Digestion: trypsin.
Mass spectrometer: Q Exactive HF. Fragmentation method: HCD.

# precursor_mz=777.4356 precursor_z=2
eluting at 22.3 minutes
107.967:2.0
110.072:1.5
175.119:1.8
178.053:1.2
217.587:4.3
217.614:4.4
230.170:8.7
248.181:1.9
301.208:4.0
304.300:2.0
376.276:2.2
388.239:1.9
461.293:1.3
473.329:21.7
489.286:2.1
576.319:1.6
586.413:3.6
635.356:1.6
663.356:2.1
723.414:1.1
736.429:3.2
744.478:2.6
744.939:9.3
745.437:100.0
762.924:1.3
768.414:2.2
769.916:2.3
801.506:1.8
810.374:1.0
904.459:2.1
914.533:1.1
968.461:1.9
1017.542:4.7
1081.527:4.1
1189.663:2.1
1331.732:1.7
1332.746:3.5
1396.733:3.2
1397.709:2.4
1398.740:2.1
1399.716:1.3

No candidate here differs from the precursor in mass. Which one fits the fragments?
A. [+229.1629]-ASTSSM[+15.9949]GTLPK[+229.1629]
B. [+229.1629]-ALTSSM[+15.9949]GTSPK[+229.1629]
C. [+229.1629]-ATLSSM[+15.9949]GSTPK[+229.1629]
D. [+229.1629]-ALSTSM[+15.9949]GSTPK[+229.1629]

A; [+229.1629]-ASTSSM[+15.9949]GTLPK[+229.1629]. The b and y ion matches total 12 for A, 4 for B, 4 for C and 4 for D.

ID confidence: confident, 99%
Explained peaks:
230.17 intact tag
301.21 b1
376.28 y1
388.24 b2
461.29 a3
473.33 y2
489.29 b3
576.32 b4
586.41 y3
635.36 a5
663.36 b5
744.48 y5
745.44 precursor-CH4SO(2+)
810.37 b6
904.46 b8-CH4SO
968.46 b8
1017.54 b9-CH4SO
1081.53 b9
1189.66 y10-CH4SO